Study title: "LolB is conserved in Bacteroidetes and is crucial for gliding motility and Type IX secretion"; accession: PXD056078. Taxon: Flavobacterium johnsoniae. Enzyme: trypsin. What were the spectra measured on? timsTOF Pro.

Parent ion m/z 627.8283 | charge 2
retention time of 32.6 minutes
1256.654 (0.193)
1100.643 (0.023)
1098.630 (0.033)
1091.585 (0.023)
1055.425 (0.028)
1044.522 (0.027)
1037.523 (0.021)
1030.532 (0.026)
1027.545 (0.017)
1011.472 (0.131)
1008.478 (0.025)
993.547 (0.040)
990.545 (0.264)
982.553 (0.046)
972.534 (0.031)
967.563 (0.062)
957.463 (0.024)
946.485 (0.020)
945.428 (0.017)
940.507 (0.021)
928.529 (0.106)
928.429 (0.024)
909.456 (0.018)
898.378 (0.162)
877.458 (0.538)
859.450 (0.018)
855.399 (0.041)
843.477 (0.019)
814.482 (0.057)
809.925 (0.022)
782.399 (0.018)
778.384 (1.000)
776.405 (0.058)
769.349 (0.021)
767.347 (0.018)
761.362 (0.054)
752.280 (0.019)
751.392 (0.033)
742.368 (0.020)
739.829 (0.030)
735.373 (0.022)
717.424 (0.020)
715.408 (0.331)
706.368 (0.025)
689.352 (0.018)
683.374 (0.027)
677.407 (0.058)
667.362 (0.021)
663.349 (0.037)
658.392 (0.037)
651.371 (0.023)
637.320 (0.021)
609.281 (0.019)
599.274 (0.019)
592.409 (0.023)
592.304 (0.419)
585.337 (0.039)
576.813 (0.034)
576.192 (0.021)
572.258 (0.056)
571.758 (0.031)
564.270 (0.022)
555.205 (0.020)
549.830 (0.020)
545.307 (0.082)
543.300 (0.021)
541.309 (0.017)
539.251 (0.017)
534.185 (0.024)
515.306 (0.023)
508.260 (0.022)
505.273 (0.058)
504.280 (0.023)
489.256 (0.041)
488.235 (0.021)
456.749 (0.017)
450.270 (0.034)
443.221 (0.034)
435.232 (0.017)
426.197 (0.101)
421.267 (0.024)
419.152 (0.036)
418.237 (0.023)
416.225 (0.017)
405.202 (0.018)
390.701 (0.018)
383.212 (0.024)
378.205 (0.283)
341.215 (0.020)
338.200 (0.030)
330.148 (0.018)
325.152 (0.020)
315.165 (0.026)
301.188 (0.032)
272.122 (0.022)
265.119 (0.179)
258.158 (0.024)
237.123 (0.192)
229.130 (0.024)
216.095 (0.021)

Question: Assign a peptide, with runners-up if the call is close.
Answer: TYIVWSSTAAR
Match probability: 99%
Alternatives: none

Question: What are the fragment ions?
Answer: {"y4": 418.237, "y5": 505.273, "y6": 592.304, "y7": 778.384, "y8": 877.458, "y9": 990.545, "b2": 265.119, "b3": 378.205, "b5": 663.349, "y2-17": 229.130, "y7-17": 761.362, "y8-18": 859.450, "y9-18": 972.534, "a2": 237.123}